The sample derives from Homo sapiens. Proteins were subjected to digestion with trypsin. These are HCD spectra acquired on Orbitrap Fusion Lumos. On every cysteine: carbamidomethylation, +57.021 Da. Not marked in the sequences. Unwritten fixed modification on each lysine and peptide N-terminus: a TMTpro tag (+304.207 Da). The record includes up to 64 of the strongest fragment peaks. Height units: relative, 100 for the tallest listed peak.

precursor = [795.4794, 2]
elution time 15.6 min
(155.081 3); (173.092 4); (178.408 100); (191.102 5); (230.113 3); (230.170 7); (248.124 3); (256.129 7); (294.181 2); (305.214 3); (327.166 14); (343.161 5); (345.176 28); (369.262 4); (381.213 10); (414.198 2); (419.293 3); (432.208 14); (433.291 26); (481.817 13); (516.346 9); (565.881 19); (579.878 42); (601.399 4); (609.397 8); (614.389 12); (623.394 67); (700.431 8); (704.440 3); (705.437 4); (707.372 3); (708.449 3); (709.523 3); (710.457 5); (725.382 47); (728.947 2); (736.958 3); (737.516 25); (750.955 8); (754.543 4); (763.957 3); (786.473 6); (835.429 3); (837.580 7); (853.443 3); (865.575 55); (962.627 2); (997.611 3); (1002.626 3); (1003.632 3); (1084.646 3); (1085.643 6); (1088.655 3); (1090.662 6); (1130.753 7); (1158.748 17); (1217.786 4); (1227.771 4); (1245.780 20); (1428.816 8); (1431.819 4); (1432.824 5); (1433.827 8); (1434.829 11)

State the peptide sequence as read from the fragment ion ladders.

The 2+ precursor ion, m/z 795.4794, has neutral mass 1588.944 Da.

y ladder as read from the C-terminus, with water plus a proton (19.018) as the base:
y2 191.102: +172.084 = possibly A + T (order not shown)
y3 248.124: +57.022 = G
y4 345.176: +97.052 = P
y5 432.208: +87.032 = S
y 725.382: +293.174 = possibly H + R (order not shown)
y 853.443: +128.061 = Q
The gap from the last y ion to the whole peptide (MH+) is 736.51, which corresponds to K(+304.21) with the terminal +304.21

b series read N-terminus first; origin at a proton (1.007):
b1 737.516: +736.509 = K(+304.21) with the terminal +304.21
b2 865.575: +128.059 = Q
b3 962.627: +97.052 = P
b5 1158.748: +196.121 = possibly P + V (order not shown)
b6 1245.780: +87.032 = S

Sequence with mass gaps: KQP[196.121 Da]SPG[172.084 Da].

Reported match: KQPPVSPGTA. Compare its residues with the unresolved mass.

The gap of 196.121 is PV, calculated 196.121.
The gap of 172.084 is TA, calculated 172.085.
Peptide mass: 1588.943 Da (calculated).

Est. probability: 0.99
Fragment matches: 155.081 int PG | 173.092 y2-H2O | 191.102 y2 | 230.113 y3-H2O | 248.124 y3 | 256.129 int PGT | 294.181 int PPV | 305.214 cleaved tag | 327.166 y4-H2O | 343.161 int SPGT | 345.176 y4 | 381.213 int PPVS | 414.198 y5-H2O | 432.208 y5 | 579.878 b5(2+) | 614.389 b6-H2O(2+) | 623.394 b6(2+) | 700.431 b8(2+) | 707.372 y8-H2O | 709.523 a1 | 725.382 y8 | 737.516 b1 | 750.955 b9(2+) | 786.473 precursor-H2O(2+) | 835.429 y9-H2O | 837.580 a2 | 853.443 y9 | 865.575 b2 | 962.627 b3 | 1130.753 a5 | 1158.748 b5 | 1217.786 a6 | 1227.771 b6-H2O | 1245.780 b6